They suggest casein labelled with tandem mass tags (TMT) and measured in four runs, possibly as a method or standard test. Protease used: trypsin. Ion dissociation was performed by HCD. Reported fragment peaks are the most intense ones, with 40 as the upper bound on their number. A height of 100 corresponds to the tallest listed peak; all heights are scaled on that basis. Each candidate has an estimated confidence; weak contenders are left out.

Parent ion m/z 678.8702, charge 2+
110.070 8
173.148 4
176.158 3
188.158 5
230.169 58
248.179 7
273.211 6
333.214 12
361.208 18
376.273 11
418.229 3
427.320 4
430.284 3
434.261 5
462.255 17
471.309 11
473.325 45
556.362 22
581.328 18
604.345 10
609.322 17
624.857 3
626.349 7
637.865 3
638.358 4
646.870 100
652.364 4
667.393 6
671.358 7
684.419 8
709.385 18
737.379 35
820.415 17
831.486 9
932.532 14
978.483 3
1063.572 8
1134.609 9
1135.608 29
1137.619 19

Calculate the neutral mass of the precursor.
In daltons, 1355.726, from (m/z − 1.00728) × 2.

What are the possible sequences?
(tmt)-MTFQM(ox)PK(tmt)
Assignment confidence: 99%

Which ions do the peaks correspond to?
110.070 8 ?
173.148 4 ?
176.158 3 ?
188.158 5 ?
230.169 58 whole tag
248.179 7 ?
273.211 6 ?
333.214 12 a1
361.208 18 b1
376.273 11 y1
418.229 3 ?
427.320 4 ?
430.284 3 ?
434.261 5 a2
462.255 17 b2
471.309 11 ?
473.325 45 y2
556.362 22 y3-CH4SO
581.328 18 a3
604.345 10 ?
609.322 17 b3
624.857 3 ?
626.349 7 ?
637.865 3 ?
638.358 4 ?
646.870 100 parent-CH4SO++
652.364 4 ?
667.393 6 ?
671.358 7 ?
684.419 8 y4-CH4SO
709.385 18 a4
737.379 35 b4
820.415 17 b5-CH4SO
831.486 9 y5-CH4SO
932.532 14 y6-CH4SO
978.483 3 ?
1063.572 8 ?
1134.609 9 ?
1135.608 29 ?
1137.619 19 ?

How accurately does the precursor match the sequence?
Calculated m/z: 678.8746; error: -6.5 ppm.

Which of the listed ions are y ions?
y1 and y2.

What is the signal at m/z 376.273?
That peak, m/z 376.273, is y1: the last residue (K), charge 1+.